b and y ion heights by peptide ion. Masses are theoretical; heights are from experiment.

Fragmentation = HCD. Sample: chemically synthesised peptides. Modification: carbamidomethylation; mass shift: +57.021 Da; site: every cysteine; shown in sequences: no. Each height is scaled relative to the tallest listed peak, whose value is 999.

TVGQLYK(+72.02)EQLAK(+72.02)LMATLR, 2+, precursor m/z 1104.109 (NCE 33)
175.119 314 y1
201.123 350 b2
258.145 69 b3
386.203 180 b4
389.251 137 y3
460.288 269 y4
591.328 262 y5
662.351 71 b6
704.412 310 y6
904.528 446 y7
975.566 743 y8
1088.650 443 y9
1216.708 583 y10
1345.751 999 y11
1545.867 619 y12
1708.930 702 y13
1822.014 221 y14

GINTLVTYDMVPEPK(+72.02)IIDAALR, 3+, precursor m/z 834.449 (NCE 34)
171.113 42 b2
175.119 89 y1
285.156 51 b3
288.203 23 y2
359.240 29 y3
386.203 110 b4
430.277 316 y4
499.287 62 b5
534.824 868 y9^2+
545.304 130 y5
598.356 69 b6
647.872 128 y11^2+
658.388 300 y6
697.406 13 y12^2+
699.404 23 b7
771.472 340 y7
862.467 10 b8
971.588 121 y8
977.494 32 b9
1068.641 773 y9
1108.534 23 b10
1197.684 63 y10
1207.603 7 b11
1294.737 999 y11
1393.805 43 y12
1524.845 11 y13
1639.872 12 y14

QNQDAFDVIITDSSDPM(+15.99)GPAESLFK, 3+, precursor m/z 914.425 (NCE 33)
147.113 172 y1
243.109 48 b2
294.181 210 y2
407.265 46 y3
494.297 174 y4
546.773 540 y10^2+
623.340 86 y5
694.377 40 y6
791.430 194 y7
799.356 99 y15^2+
848.451 379 y8
995.487 90 y9
1092.539 999 y10
1207.566 124 y11
1294.598 96 y12
1381.630 100 y13
1496.657 95 y14
1534.702 61 b14
1597.705 128 y15
1710.789 43 y16

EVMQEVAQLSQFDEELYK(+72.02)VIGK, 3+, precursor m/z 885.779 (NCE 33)
147.113 154 y1
204.134 999 y2
229.118 227 b2
317.218 531 y3
416.287 378 y4
488.217 204 b4
616.403 331 y5
617.260 357 b5
716.328 272 b6
779.466 576 y6
787.365 228 b7
892.550 200 y7
915.424 198 b8
1028.508 182 b9
1150.635 150 y9
1265.662 308 y10
1412.731 251 y11

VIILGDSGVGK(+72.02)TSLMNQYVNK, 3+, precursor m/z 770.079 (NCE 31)
131.081 5 y2^2+
147.113 103 y1
213.160 907 b2
261.156 319 y2
262.147 59 y4^2+
326.244 463 b3
360.224 128 y3
439.328 36 b4
505.260 23 y8^2+
523.287 181 y4
548.776 62 y9^2+
611.376 31 b6
651.346 94 y5
698.408 19 b7
699.358 999 y11^2+
755.430 50 b8
765.389 212 y6
829.445 13 b16^2+
854.498 47 b9
896.429 274 y7
1009.514 148 y8
1048.538 25 y19^2+
1081.562 77 b20^2+
1111.636 7 b11
1197.593 300 y10
1299.715 6 b13
1397.709 578 y11
1454.731 33 y12